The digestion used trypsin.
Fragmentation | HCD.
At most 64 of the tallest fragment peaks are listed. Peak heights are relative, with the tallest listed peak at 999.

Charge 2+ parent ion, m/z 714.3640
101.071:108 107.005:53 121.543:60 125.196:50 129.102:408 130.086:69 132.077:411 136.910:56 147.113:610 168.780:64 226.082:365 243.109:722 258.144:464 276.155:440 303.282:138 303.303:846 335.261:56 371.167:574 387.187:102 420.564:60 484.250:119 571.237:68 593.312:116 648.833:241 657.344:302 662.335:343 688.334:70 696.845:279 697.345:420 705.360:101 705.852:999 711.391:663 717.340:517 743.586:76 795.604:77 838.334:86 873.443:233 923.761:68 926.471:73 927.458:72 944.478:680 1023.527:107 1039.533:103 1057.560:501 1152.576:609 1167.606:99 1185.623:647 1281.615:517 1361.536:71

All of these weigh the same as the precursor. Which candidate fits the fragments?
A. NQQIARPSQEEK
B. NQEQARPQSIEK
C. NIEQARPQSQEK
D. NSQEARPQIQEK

Chosen: A (NQQIARPSQEEK).

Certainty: almost certain, 99%
What each peak is: 101.07: immonium Q; 129.10: y1-H2O; 130.09: y1-NH3; 147.11: y1; 226.08: b2-NH3; 243.11: b2; 258.14: y2-H2O; 276.16: y2; 371.17: b3; 387.19: y3-H2O; 484.25: b4; 571.24: internal PSQEE; 593.31: y10++; 648.83: y11-NH3++; 657.34: y11++; 705.36: precursor-H2O++; 705.85: precursor-NH3++; 711.39: b6; 717.34: y6; 873.44: y7; 926.47: y8-H2O; 927.46: y8-NH3; 944.48: y8; 1023.53: b9; 1057.56: y9; 1152.58: b10; 1167.61: y10-H2O; 1185.62: y10; 1281.62: b11